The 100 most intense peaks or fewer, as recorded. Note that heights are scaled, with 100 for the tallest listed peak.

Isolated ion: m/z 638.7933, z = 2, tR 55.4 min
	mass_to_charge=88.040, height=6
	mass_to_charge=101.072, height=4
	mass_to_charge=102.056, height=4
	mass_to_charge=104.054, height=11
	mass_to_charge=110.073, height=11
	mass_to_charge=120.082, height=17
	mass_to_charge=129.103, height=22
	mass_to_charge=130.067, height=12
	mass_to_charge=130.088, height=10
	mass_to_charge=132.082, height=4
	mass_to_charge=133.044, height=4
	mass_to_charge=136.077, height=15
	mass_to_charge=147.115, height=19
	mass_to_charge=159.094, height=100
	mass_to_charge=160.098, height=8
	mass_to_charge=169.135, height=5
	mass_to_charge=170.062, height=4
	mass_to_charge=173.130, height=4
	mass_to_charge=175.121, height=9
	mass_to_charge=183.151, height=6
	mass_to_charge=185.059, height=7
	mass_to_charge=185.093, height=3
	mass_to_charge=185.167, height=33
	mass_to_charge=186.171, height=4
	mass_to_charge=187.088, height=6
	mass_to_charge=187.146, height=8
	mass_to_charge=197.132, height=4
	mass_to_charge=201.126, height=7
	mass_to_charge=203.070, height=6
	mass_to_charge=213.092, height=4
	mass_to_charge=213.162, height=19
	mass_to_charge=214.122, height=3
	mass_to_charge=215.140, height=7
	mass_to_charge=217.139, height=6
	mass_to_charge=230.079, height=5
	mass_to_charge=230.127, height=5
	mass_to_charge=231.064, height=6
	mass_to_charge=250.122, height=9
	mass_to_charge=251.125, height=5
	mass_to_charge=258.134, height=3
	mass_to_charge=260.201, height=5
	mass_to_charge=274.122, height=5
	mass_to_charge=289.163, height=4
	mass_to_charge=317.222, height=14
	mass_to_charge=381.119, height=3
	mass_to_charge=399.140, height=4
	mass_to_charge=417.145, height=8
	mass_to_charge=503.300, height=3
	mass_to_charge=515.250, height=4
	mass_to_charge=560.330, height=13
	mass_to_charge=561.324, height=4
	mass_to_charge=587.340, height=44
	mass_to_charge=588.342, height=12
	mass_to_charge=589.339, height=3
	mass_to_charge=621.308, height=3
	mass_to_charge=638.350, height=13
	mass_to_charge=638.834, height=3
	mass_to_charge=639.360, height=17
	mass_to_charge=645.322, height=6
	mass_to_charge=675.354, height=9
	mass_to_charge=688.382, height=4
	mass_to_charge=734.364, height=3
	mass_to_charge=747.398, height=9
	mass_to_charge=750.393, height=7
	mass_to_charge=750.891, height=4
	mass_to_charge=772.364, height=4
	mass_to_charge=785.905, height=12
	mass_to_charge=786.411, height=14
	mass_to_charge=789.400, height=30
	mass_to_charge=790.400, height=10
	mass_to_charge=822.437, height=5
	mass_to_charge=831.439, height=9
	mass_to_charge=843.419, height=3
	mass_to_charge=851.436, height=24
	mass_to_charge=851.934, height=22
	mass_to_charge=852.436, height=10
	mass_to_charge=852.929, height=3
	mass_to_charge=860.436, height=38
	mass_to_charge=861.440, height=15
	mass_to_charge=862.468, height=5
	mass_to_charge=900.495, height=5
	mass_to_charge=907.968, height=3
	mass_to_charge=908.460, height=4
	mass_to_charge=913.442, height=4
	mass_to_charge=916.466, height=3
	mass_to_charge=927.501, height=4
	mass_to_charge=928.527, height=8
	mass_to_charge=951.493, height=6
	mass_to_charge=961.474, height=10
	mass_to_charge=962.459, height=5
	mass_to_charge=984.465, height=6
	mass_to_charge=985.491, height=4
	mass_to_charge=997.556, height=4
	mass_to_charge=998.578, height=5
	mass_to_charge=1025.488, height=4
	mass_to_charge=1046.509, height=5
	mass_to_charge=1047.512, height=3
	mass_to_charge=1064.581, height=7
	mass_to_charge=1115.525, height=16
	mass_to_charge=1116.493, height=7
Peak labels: 159.09 -> immonium W, 860.44 -> y8, 789.40 -> y7, 129.10 -> y1-H2O, 147.12 -> y1, 861.44 -> y8 13C, 317.22 -> y3, 560.33 -> y5, 130.09 -> y1-NH3, 790.40 -> y7 13C, 675.35 -> y6, 160.10 -> immonium W 13C, 417.15 -> b3, 231.06 -> b2, 88.04 -> a1, 203.07 -> a2, 1046.51 -> y9, 260.20 -> y2, 515.25 -> y9-NH3^2+, 1047.51 -> y9 13C, 503.30 -> y4
Interpretation: DDWANDGWGLK
Assignment confidence: 99%
Lower-ranked matches: nothing close
Formula: C57H77N15O19 | Precursor error: +15.7 ppm | Explained intensity: 35% | Bond coverage: 9 of 10 | Specificity: one end was not made by the enzyme | Order not fixed by the main ion series: none

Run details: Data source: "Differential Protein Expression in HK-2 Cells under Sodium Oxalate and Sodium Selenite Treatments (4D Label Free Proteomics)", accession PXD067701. Organism(s): Homo sapiens. Sample details: strain: HK-2; material: cells. The peptides result from digestion with trypsin. Note that the data were acquired on Q Exactive with HCD fragmentation.